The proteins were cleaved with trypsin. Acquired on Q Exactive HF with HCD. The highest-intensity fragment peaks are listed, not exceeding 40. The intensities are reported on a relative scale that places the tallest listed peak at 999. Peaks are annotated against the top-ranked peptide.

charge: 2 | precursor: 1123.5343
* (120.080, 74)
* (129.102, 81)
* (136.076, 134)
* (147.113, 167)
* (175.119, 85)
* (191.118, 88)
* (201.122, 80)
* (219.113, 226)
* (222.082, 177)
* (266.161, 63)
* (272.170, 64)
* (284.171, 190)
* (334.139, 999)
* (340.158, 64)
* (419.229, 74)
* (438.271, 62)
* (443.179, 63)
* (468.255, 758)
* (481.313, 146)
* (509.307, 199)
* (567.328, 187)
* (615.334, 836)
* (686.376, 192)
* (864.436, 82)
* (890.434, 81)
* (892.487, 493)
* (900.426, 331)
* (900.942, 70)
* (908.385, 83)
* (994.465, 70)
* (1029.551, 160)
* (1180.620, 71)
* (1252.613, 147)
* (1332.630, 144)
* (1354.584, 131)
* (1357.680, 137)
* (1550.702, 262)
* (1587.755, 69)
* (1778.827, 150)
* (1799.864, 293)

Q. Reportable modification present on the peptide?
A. Nope.

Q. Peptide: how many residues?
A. Number of residues: 20.

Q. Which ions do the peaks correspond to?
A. y1 +K 147.113 | y2 +H 284.171 | y4 +PS 468.255 | y5 +V 567.328 | y8 +PEV 892.487 | y9 +H 1029.551 | y12 +AQE 1357.680 | y14 +TE 1587.755 | y16 +PD 1799.864 | y16 2+ 900.426 | b2 +AF 219.113 | b3 +D 334.139 | b12 1354.584 | b16 1778.827 | y1-H2O 129.102 | y2-H2O 266.161 | a2 191.118 | internal PDTE 443.179 | F immonium 120.080

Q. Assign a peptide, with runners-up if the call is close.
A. {"AFDLPDTEAQEHPEVVPSHK": "99%"}

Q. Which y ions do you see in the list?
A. y1, y2, y4, y5, y8, y9, y12, y14 and y16.